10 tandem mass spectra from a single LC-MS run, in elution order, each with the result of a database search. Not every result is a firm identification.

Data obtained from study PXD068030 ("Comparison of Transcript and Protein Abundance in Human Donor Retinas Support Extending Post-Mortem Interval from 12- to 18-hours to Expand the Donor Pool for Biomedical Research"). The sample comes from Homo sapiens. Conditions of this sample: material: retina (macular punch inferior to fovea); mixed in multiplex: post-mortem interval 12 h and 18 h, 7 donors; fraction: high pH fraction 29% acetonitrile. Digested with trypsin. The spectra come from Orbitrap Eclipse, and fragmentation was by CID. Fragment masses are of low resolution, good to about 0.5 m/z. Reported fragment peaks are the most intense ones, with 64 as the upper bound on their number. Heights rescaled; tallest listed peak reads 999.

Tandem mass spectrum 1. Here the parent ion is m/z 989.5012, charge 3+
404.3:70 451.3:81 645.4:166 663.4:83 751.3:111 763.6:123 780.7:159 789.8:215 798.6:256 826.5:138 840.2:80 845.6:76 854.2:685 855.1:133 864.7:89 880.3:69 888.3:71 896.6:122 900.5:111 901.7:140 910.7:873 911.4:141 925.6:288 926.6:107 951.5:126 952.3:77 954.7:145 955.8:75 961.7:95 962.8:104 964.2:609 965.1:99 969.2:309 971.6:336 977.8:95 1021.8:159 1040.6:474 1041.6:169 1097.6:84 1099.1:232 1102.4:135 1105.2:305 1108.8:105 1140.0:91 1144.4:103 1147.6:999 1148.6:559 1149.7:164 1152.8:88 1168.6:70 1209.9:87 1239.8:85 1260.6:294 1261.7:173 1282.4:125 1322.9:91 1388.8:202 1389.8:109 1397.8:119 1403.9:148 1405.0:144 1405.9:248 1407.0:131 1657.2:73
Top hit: [TMTpro]-VMQYVN[Deamidated]GAATTHQLPVAEAMLTC[Carbamidomethyl]R
Confidence: 0.99
Fragment annotation:
404.3: b1
645.4: b3-H2O
663.4: b3
751.3: y6
763.6: y13²⁺
826.5: b4
854.2: b13²⁺
864.7: y15²⁺
880.3: y7
901.7: b14-H2O²⁺
910.7: b14²⁺
925.6: b5
926.6: b5 M+1
951.5: y8
952.3: y8 M+1
964.2: y18²⁺
1021.8: y19²⁺
1040.6: b6
1041.6: b6 M+1
1097.6: b7
1108.8: b18²⁺
1144.4: b19²⁺
1147.6: y10
1148.6: y10 M+1
1152.8: y21²⁺
1168.6: b8
1209.9: b20²⁺
1239.8: b9
1260.6: y11
1261.7: y11 M+1
1282.4: y23²⁺
1388.8: y12
1389.8: y12 M+1

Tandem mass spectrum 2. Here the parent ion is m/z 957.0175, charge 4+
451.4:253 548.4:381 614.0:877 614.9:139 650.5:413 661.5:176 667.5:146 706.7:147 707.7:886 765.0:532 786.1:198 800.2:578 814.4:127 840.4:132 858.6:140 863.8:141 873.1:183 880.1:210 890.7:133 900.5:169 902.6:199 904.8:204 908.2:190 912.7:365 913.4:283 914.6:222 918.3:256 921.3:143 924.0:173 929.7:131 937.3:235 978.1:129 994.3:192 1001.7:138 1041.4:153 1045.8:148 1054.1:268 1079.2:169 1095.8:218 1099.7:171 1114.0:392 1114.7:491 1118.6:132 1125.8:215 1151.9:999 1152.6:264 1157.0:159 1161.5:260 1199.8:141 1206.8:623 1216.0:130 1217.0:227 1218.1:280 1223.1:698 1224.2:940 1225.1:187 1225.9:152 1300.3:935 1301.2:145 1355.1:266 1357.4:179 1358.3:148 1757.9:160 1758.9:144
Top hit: [TMTpro]-K[TMTpro]LNFN[Deamidated]GEGEPEELMVDNWRPAQPLK[TMTpro]
Confidence: 0.80
Runners-up: [TMTpro]-K[TMTpro]LN[Deamidated]FNGEGEPEELMVDNWRPAQPLK[TMTpro] (prob. 0.15)
Localization is not certain.
Fragment annotation, taking the likeliest candidate:
451.4: y1
614.0: b5²⁺
650.5: y8²⁺
661.5: y3
765.0: y10²⁺
800.2: b9²⁺
880.1: y12²⁺
913.4: b11²⁺
1095.8: y7-H2O
1099.7: b14²⁺
1114.0: y7
1206.8: b16²⁺
1300.3: y20²⁺ or y8

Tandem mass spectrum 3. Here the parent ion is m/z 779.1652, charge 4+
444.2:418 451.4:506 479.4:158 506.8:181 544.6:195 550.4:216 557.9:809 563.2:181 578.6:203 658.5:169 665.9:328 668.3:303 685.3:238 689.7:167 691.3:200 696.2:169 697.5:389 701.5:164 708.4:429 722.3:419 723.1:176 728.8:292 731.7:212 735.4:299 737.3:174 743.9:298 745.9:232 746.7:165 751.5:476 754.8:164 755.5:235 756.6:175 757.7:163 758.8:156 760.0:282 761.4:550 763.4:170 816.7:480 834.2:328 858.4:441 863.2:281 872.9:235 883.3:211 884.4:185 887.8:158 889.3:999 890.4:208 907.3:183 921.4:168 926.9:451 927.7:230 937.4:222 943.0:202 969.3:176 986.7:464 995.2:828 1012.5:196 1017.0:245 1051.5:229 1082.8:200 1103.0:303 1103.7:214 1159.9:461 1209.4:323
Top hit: [TMTpro]-QMDDAFSQTVK[TMTpro]EIFGGNADK[TMTpro]
Confidence: 0.35
Runners-up: something unlisted (prob. 0.65)
Fragment annotation:
451.4: y1
506.8: y7²⁺ or b6²⁺
563.2: y10³⁺ or y8²⁺
751.5: y4
995.2: b12²⁺
1012.5: y7 or b6
1051.5: y14²⁺ or b13²⁺

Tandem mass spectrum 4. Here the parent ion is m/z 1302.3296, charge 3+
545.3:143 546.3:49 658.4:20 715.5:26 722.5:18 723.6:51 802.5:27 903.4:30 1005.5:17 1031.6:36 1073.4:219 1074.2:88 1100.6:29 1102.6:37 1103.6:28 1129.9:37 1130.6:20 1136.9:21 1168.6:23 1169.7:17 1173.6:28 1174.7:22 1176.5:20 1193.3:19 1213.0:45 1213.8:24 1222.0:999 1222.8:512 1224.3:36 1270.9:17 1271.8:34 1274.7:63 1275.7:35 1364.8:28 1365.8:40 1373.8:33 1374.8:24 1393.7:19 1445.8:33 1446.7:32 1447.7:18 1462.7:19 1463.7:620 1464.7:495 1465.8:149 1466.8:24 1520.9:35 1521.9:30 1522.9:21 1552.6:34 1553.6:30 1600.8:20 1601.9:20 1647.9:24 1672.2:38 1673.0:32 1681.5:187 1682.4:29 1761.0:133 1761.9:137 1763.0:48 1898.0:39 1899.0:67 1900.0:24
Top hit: [TMTpro]-LGC[Carbamidomethyl]SPAN[Deamidated]GNSTVPSLPDNNALFVTAAQTSGLPSSVR
Confidence: 0.85
Runners-up: something unlisted (prob. 0.15)
Fragment annotation:
545.3: y5
546.3: y5 M+1
658.4: y6
715.5: y7
722.5: b4
802.5: y8
903.4: y9
1005.5: b7
1031.6: y10
1073.4: y21²⁺
1102.6: y11
1103.6: y11 M+1
1129.9: y22²⁺
1173.6: y12
1174.7: y12 M+1
1176.5: b9
1222.0: y24²⁺
1274.7: y13
1275.7: y13 M+1
1364.8: b11
1373.8: y14
1374.8: y14 M+1
1445.8: b12-H2O
1463.7: b12
1464.7: b12 M+1
1520.9: y15
1521.9: y15 M+1
1647.9: b14
1761.0: b15
1761.9: b15 M+1

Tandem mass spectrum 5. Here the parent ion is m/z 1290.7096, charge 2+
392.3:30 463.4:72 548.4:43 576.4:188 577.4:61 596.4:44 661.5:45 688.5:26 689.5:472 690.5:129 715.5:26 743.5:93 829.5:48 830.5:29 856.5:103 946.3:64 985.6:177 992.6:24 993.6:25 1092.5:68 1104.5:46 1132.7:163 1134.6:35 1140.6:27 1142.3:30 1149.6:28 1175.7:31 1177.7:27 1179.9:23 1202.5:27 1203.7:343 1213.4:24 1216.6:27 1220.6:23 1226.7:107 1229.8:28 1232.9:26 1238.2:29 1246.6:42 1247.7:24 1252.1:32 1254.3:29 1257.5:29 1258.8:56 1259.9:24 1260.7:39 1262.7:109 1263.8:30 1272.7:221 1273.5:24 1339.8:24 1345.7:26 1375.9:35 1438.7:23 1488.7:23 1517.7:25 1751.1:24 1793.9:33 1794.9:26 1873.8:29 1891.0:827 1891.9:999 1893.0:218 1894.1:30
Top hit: [TMTpro]-SALIPPVEETVFYPSPYPIR via the M+1 peak
Confidence: 0.99
Fragment annotation:
392.3: b1
463.4: b2
576.4: b3
577.4: b3 M+1
661.5: a4
689.5: b4
690.5: b4 M+1
715.5: y6-NH3
829.5: y7
830.5: y7 M+1
992.6: y8
993.6: y17-H2O²⁺
1220.6: y10-H2O
1339.8: y11
1751.1: b13
1793.9: y15
1794.9: y15 M+1
1891.0: y16
1891.9: y16 M+1

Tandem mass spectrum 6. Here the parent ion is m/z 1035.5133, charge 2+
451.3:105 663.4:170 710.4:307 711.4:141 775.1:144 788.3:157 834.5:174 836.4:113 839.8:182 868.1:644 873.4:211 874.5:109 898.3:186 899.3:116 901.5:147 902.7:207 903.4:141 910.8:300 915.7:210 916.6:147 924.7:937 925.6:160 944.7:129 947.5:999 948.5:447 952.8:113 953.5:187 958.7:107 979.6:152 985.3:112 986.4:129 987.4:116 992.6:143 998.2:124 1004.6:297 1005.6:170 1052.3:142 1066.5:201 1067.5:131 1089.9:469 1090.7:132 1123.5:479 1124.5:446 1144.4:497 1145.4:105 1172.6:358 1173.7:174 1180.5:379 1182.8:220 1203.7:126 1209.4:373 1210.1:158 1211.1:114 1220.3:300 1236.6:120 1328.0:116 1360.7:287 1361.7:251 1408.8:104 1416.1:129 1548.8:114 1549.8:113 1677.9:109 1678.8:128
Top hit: [TMTpro]-GIGMGNIGPAGMGMEGIGF
Confidence: 0.90
Fragment annotation:
663.4: b4
710.4: y7
711.4: y7 M+1
834.5: b6
898.3: y9
899.3: y9 M+1
947.5: b7
948.5: b7 M+1
1004.6: b8
1005.6: b8 M+1
1066.5: y11
1067.5: y11 M+1
1123.5: y12
1172.6: b10
1173.7: b10 M+1
1236.6: y13
1360.7: b12
1361.7: b12 M+1
1548.8: b14
1549.8: b14 M+1
1677.9: b15
1678.8: b15 M+1

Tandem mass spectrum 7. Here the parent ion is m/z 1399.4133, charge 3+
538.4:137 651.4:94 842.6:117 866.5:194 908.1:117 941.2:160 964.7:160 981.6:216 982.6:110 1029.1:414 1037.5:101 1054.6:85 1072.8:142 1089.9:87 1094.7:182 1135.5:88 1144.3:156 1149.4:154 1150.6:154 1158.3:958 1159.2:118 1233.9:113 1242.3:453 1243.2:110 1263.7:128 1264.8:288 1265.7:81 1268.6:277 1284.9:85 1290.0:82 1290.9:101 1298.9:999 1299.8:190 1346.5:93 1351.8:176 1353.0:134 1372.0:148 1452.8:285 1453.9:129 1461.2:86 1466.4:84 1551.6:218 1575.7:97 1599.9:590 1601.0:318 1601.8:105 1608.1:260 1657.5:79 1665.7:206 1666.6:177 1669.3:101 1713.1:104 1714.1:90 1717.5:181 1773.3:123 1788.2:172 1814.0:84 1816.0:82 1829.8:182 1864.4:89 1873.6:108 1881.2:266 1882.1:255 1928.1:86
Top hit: [TMTpro]-K[TMTpro]TTDEELEEMLESGNPAIFTSGIIDSQISK[TMTpro] via the M+1 peak
Confidence: 0.95
Fragment annotation:
538.4: y2
651.4: y3
842.6: b9²⁺
866.5: y5
908.1: b10²⁺
941.2: y15²⁺
964.7: b11²⁺
981.6: y6
982.6: y6 M+1
1029.1: b12²⁺
1037.5: b4-NH3
1054.6: b4
1072.8: b13²⁺
1094.7: y7
1158.3: b15²⁺
1242.3: b17²⁺
1264.8: y9
1265.7: y9 M+1
1298.9: b18²⁺
1351.8: y10
1353.0: y10 M+1
1452.8: y11
1453.9: y11 M+1
1466.4: b21²⁺
1551.6: b23²⁺
1599.9: y12
1601.0: y12 M+1
1608.1: b24²⁺
1665.7: b25²⁺
1713.1: y13
1714.1: y13 M+1
1773.3: b27²⁺
1829.8: b28²⁺
1864.4: b29-NH3²⁺ or b29-H2O²⁺
1881.2: y15
1882.1: y15 M+1
1928.1: b11

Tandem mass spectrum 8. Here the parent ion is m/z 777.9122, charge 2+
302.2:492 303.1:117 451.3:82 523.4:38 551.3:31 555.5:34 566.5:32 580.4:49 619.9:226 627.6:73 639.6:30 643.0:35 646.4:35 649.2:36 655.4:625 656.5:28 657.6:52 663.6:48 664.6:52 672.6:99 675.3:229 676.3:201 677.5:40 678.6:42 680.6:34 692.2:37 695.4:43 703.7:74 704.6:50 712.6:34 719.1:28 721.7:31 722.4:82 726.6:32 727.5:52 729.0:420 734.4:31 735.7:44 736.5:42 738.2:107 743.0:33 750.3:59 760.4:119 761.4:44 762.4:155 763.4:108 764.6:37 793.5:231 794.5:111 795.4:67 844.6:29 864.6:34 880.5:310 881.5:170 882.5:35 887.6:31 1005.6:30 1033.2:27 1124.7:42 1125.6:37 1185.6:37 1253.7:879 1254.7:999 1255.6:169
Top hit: [TMTpro]-VFEISPFEPW
Confidence: 0.99
Fragment annotation:
302.2: y2
523.4: a2
551.3: b2
675.3: y5
762.4: y6
793.5: b4
794.5: b4 M+1
880.5: b5
881.5: b5 M+1
1124.7: b7
1125.6: b7 M+1
1253.7: b8

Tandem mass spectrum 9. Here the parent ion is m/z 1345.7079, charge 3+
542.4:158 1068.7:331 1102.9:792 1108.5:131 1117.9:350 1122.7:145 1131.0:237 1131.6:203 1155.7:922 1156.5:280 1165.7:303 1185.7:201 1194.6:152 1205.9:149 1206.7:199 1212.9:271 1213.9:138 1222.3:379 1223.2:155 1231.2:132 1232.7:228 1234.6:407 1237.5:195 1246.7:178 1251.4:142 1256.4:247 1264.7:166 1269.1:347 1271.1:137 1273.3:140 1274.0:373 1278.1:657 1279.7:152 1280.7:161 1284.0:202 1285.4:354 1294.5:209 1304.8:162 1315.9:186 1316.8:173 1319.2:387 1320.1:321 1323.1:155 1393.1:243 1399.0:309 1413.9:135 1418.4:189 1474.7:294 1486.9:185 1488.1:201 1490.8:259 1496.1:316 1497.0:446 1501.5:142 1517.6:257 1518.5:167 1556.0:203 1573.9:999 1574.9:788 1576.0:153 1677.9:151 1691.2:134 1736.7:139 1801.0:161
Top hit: [TMTpro]-PVAATNSETAM[Oxidation]QQVLDNLGSLPSATGAAELDLIFLR via the M+1 peak
Confidence: 0.55
Runners-up: something unlisted (prob. 0.45)
Fragment annotation:
1102.9: b18²⁺
1131.0: b19²⁺
1165.7: b20-H2O²⁺
1222.3: b21-H2O²⁺
1231.2: b21²⁺
1246.7: b10
1279.7: b22²⁺
1323.1: b23²⁺
1573.9: y15
1574.9: y15 M+1

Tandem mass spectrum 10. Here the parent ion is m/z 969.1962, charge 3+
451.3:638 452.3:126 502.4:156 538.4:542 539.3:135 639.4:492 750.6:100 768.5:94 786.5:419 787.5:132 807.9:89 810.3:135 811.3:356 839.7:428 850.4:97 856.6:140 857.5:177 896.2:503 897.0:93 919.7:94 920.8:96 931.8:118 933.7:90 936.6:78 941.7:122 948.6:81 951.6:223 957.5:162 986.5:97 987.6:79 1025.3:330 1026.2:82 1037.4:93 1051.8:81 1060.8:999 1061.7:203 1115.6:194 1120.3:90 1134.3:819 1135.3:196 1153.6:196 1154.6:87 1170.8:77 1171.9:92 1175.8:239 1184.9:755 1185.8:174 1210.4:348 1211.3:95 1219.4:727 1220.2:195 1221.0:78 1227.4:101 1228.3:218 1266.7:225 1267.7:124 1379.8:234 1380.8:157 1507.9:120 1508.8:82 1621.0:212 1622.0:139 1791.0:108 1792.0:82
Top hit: [TMTpro]-DYNLN[Deamidated]DILLQLGIEEAFTSK[TMTpro]
Confidence: 0.75
Runners-up: [TMTpro]-DYN[Deamidated]LNDILLQLGIEEAFTSK[TMTpro] (prob. 0.15)
Localization is not certain.
Fragment annotation, taking the likeliest candidate:
451.3: y1
452.3: y1 M+1
538.4: y2
539.3: y2 M+1
639.4: y3
768.5: y4-H2O
786.5: y4
787.5: y4 M+1
811.3: b11²⁺
839.7: b12²⁺
857.5: y5
896.2: b13²⁺
933.7: y14²⁺
951.6: b14-H2O²⁺
986.5: y6
1025.3: b15²⁺
1051.8: b16-H2O²⁺
1060.8: b16²⁺
1115.6: y7
1134.3: b17²⁺
1153.6: b7
1154.6: b7 M+1
1175.8: b18-H2O²⁺
1184.9: b18²⁺
1219.4: b19-H2O²⁺
1228.3: b19²⁺
1266.7: b8
1379.8: b9
1380.8: b9 M+1
1507.9: b10
1508.8: b10 M+1
1621.0: b11
1622.0: b11 M+1
1791.0: b13
1792.0: b13 M+1